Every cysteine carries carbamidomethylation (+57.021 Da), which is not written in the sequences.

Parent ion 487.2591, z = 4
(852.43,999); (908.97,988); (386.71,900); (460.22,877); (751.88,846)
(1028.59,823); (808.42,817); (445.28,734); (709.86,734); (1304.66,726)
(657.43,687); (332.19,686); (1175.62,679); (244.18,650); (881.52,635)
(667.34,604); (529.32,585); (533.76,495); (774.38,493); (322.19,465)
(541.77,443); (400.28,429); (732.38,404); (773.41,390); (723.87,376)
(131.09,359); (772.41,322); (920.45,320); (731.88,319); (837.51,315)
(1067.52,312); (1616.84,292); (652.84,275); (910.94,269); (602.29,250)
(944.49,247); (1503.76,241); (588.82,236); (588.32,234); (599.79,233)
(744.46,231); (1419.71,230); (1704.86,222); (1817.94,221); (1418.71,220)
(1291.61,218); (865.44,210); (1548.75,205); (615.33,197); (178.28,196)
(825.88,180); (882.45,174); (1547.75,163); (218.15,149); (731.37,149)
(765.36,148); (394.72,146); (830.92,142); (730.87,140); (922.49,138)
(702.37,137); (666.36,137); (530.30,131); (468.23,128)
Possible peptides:
#1 SLNLLVSHFM[+15.9949]ENERLK: 99%
Elemental formula: C85H140N24O26S
Explained intensity: 77%
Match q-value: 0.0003
Taxon: Mus musculus
Residues the ladder does not order: S1-L2, L5-V6
Ion assignments: z1 at 131.09, c2 at 218.15, z2 at 244.18, z5^2 at 322.19, c3 at 332.19, z6^2 at 386.71, z3 at 400.28, c4 at 445.28, z7^2 at 460.22, z4 at 529.32, z8^2 at 533.76, c10^2 at 588.32, c10^2 iso1 at 588.82, z9^2 at 602.29, c11^2 at 652.84, c6 at 657.43, c12^2 at 709.86, c7 at 744.46, z12^2 at 751.88, z6 at 772.41, z6+H at 773.41, c13^2 at 774.38, z13^2 at 808.42, c14^2 at 852.43, z14^2 at 865.44, c8 at 881.52, c15^2 at 908.97, z7+H at 920.45, c9 at 1028.59, z8+H at 1067.52, c10 at 1175.62, z10+H at 1291.61, c11 at 1304.66, c12 at 1418.71, c12 iso1 at 1419.71, z12+H at 1503.76, c13 at 1547.75, c13 iso1 at 1548.75, z13+H at 1616.84

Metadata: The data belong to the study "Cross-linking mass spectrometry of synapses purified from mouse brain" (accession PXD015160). The biological source of the sample is Mus musculus. Recorded for this sample: material: hippocampal synaptosomes; treatment: DSSO cross-linking. Protein digestion was performed with trypsin. For these measurements the instrument was LTQ Orbitrap and fragmentation was done by ETD.